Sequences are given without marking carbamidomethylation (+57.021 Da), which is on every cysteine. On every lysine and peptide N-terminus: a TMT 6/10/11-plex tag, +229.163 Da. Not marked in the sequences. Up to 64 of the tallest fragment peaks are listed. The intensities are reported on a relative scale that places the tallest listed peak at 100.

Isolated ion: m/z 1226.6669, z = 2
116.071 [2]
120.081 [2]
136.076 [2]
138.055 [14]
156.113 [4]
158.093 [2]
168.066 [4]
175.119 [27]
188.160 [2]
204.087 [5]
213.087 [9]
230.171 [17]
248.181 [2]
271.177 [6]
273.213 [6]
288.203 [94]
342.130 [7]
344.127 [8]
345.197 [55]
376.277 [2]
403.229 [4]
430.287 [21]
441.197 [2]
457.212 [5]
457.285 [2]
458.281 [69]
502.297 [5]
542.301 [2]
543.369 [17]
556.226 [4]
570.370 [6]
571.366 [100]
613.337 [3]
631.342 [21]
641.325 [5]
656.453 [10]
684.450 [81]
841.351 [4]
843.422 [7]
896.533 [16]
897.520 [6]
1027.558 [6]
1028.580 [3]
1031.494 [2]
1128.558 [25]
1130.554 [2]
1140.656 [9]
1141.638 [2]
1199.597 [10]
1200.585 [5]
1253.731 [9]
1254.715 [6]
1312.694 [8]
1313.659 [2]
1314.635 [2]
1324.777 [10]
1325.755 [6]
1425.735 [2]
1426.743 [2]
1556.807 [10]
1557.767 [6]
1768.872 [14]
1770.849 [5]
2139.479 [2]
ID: DLLLPDMLLAPSTPDEVDLR
Est. probability: 99%
Modified residues: only the fixed ones
Formula: C106[13C]4H183N24[15N]O35S
Monoisotopic mass: 2451.3134 Da
Mass error: +2.4 ppm
Share of listed intensity explained: 86%
Cleavages seen: 16 of 19
Protein: Inter-alpha-trypsin inhibitor heavy chain 4 (ITIH4, A0ABI7XZM6)
Position in protein: 726-745
Neutral mass: 2451.319 Da
Ion assignments:
| m/z | ion |
|---|---|
| 158.093 | y1-NH3 |
| 175.119 | y1 |
| 213.087 | int. PD |
| 230.171 | intact tag |
| 271.177 | y2-NH3 |
| 288.203 | y2 |
| 342.130 | int. PDE |
| 344.127 | int. PDM |
| 345.197 | b1 |
| 403.229 | y3 |
| 430.287 | a2 |
| 441.197 | int. PDEV |
| 457.212 | int. LPDM |
| 458.281 | b2 |
| 502.297 | y4 |
| 543.369 | a3 |
| 556.226 | int. PDEVD |
| 571.366 | b3 |
| 613.337 | y5-H2O |
| 631.342 | y5 |
| 656.453 | a4 |
| 684.450 | b4 |
| 843.422 | y7 |
| 896.533 | b6 |
| 1027.558 | b7 |
| 1031.494 | y9 |
| 1128.558 | y10 |
| 1140.656 | b8 |
| 1199.597 | y11 |
| 1253.731 | b9 |
| 1312.694 | y12 |
| 1324.777 | b10 |
| 1425.735 | y13 |
| 1426.743 | y13 isotope |
| 1556.807 | y14 |
| 1768.872 | y16 |

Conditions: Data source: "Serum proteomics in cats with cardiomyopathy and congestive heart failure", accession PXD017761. The sample was sourced from Felis catus. The study looks for serum protein biomarkers of feline primary cardiomyopathy with congestive heart failure. Serum from cats with cardiomyopathy and congestive heart failure, cats with asymptomatic cardiomyopathy and healthy cats was compared by TMT-based quantitative proteomics. Each run is a TMT sixplex pool of five samples plus a pooled internal standard. Recorded for this sample: material: serum. The protease used was trypsin. Spectra were acquired on Q Exactive.